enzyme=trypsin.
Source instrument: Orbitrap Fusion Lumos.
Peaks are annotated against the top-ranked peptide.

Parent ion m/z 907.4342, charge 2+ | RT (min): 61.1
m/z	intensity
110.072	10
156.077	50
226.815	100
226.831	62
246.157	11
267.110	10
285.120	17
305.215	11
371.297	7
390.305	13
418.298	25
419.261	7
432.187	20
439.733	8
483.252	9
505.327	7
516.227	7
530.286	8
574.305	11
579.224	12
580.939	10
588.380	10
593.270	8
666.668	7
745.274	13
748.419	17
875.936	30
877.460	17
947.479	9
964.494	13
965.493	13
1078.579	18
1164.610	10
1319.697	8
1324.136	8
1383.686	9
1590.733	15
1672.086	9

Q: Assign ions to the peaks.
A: immonium H at 110.072 | y1 at 156.077 | y2-H2O at 267.110 | y2 at 285.120 | whole tag at 305.215 | a1 at 390.305 | b1 at 418.298 | y3 at 432.187 | b2 at 505.327 | y4 at 579.224 | b4 at 748.419 | b5 at 877.460 | b6 at 964.494 | b6 M+1 at 965.493 | b8 at 1164.610

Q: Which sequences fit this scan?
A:
  [+304.2071]-ISNEESISAM[+15.9949]FEH (firm, 99%)

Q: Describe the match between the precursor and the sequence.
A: Expected m/z 907.4335; deviation +0.8 ppm.

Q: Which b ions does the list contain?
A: b1, b2, b4, b5, b6 and b8.

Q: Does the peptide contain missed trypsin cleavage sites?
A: No.